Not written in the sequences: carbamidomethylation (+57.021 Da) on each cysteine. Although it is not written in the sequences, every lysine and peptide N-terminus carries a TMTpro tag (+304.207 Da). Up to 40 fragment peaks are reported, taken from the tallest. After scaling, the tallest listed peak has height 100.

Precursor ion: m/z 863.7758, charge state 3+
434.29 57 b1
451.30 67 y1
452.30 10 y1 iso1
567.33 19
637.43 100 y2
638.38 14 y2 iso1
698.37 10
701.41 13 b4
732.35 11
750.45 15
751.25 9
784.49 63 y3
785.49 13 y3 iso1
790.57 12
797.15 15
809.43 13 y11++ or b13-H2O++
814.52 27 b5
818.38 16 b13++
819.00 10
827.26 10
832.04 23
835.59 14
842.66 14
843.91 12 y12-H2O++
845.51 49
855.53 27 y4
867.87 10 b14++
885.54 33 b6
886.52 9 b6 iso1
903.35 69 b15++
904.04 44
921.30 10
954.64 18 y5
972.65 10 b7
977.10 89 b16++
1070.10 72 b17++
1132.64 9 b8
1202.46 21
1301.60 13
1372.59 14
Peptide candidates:
#1 EPGLLASCSDDGEVAFWK (secure)
PTMs: only the fixed ones
Mass error: -0.9 ppm
Cleavages seen: 11 of 17
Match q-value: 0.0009
From protein: Probable cytosolic iron-sulfur protein assembly protein CIAO1 (CIAO1, O76071)
Residues: 315-332
Precursor neutral mass: 2588.306 Da
Order not fixed by the main ion series: P2-L4, S9-E13

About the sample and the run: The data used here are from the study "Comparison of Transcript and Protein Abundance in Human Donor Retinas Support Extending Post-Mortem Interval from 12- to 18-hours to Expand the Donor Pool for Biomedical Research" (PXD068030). The specimen is from Homo sapiens. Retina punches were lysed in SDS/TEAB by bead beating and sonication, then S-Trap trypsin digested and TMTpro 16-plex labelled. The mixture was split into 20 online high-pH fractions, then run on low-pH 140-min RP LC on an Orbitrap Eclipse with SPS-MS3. Recorded for this sample: material: retina (macular punch inferior to fovea); mixed in multiplex: post-mortem interval 12 h and 18 h, 7 donors; fraction: high pH fraction 26% acetonitrile. The sample was digested using trypsin. Instrument = Orbitrap Eclipse; fragmentation = CID. Expect fragment mass errors of up to 0.5 m/z.